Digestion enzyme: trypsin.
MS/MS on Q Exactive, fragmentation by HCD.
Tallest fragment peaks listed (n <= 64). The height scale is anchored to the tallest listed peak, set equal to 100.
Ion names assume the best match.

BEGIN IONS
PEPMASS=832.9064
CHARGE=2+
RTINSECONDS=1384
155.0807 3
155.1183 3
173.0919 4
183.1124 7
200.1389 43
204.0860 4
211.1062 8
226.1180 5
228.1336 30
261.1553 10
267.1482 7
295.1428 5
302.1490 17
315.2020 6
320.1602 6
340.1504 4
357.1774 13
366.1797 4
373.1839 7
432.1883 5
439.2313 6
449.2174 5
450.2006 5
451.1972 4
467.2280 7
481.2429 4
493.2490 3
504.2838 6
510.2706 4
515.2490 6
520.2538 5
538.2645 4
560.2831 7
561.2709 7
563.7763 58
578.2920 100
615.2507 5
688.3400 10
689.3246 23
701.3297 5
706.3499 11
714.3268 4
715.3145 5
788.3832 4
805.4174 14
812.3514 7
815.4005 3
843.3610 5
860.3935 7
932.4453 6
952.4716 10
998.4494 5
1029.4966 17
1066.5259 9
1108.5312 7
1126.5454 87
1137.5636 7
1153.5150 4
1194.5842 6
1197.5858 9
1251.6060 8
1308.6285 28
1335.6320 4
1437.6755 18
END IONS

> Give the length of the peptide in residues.
16 amino acid residues.

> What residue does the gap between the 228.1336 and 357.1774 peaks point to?
The match is glutamate (E): gap 129.0438, residue mass 129.0426.

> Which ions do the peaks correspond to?
578.2920 [y5]; 200.1389 [a2]; 228.1336 [b2]; 1308.6285 [y13]; 689.3246 [y6-NH3]; 1437.6755 [y14]; 805.4174 [y7]; 357.1774 [b3]; 706.3499 [y6]; 261.1553 [y2]; 1066.5259 [y9]; 1251.6060 [y12]; 211.1062 [b2-NH3]; 561.2709 [y5-NH3]; 860.3935 [b9]; 1137.5636 [y10]; 1194.5842 [y11]; 843.3610 [b9-NH3]; 226.1180 [internal QP]; 432.1883 [internal PGYN]; 481.2429 [y4]; 788.3832 [y7-NH3]; 340.1504 [b3-NH3]; 155.0807 [internal PG]

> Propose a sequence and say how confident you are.
NLEGGGANFVQPGYNK (prob. 0.99)

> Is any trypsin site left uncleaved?
No site was missed.

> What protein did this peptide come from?
Aquaporin PIP2-7-like (LOC104248967, A0A1U7YHP9, Nicotiana sylvestris), residues 148 to 163 (other genes whose proteins hold it: 1).

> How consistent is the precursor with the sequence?
The calculated m/z comes out at 832.9050, for an error of +1.7 ppm.

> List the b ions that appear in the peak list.
b2, b3 and b9.